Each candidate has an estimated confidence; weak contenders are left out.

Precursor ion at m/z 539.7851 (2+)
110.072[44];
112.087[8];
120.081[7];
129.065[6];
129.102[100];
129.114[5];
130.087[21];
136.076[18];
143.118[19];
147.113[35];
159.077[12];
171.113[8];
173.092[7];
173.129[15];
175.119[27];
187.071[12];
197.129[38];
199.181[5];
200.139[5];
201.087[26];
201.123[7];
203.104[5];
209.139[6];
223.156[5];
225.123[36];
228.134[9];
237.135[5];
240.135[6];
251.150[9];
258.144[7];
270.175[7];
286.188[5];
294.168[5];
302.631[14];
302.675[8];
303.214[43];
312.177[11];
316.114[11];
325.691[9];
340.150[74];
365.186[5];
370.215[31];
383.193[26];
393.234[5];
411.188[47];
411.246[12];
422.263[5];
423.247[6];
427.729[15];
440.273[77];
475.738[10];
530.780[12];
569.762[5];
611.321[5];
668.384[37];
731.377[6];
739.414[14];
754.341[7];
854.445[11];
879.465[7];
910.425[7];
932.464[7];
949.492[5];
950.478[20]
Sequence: (-17.03)-QLDAEVHRK
Certainty: 0.99
Alternative assignments: none close
PTMs: cyclisation to pyroglutamate on the N-terminus
Elemental formula: C46H75N15O15
Theoretical neutral mass: 1077.5567 Da
Precursor mass error: -1.0 ppm
Intensity explained: 74%
Backbone bonds with an ion: 7 of 8
Observed mass: 1077.556 Da
Stretches of unproven order: Q1-L2
Fragment annotation:
110.072[44] <Imm-H>;
112.087[8] <Imm-R-NH3>;
120.081[7] <unknown>;
129.065[6] <unknown>;
129.102[100] <y1-H2O>;
129.114[5] <Imm-R>;
130.087[21] <y1-NH3>;
136.076[18] <unknown>;
143.118[19] <unknown>;
147.113[35] <y1>;
159.077[12] <internal-DA-CO>;
171.113[8] <unknown>;
173.092[7] <internal-AE-CO>;
173.129[15] <unknown>;
175.119[27] <unknown>;
187.071[12] <internal-DA>;
197.129[38] <a2>;
199.181[5] <unknown>;
200.139[5] <unknown>;
201.087[26] <internal-AE>;
201.123[7] <unknown>;
203.104[5] <unknown>;
209.139[6] <internal-VH-CO>;
223.156[5] <unknown>;
225.123[36] <b2>;
228.134[9] <unknown>;
237.135[5] <internal-VH>;
240.135[6] <unknown>;
251.150[9] <unknown>;
258.144[7] <unknown>;
270.175[7] <y4 2+>;
286.188[5] <y2-NH3>;
294.168[5] <internal-HR>;
302.631[14] <unknown>;
302.675[8] <unknown>;
303.214[43] <y2>;
312.177[11] <unknown>;
316.114[11] <internal-DAE>;
325.691[9] <y5-H2O 2+>;
340.150[74] <b3>;
365.186[5] <unknown>;
370.215[31] <y6 2+>;
383.193[26] <a4>;
393.234[5] <internal-VHR>;
411.188[47] <b4>;
411.246[12] <unknown>;
422.263[5] <y3-H2O>;
423.247[6] <y3-NH3>;
427.729[15] <y7 2+>;
440.273[77] <y3>;
475.738[10] <unknown>;
530.780[12] <parent-H2O 2+>;
569.762[5] <unknown>;
611.321[5] <unknown>;
668.384[37] <y5>;
731.377[6] <unknown>;
739.414[14] <y6>;
754.341[7] <unknown>;
854.445[11] <y7>;
879.465[7] <unknown>;
910.425[7] <unknown>;
932.464[7] <b8>;
949.492[5] <unknown>;
950.478[20] <unknown>

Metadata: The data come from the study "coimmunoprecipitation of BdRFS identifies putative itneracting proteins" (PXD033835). Sample species: Brachypodium distachyon. The sample: material: leaf; health: healthy; extract: co-immunoprecipitation eluate, in-gel trypsin digest. Enzyme used for proteolysis: trypsin. Measured on Q Exactive HF (HCD).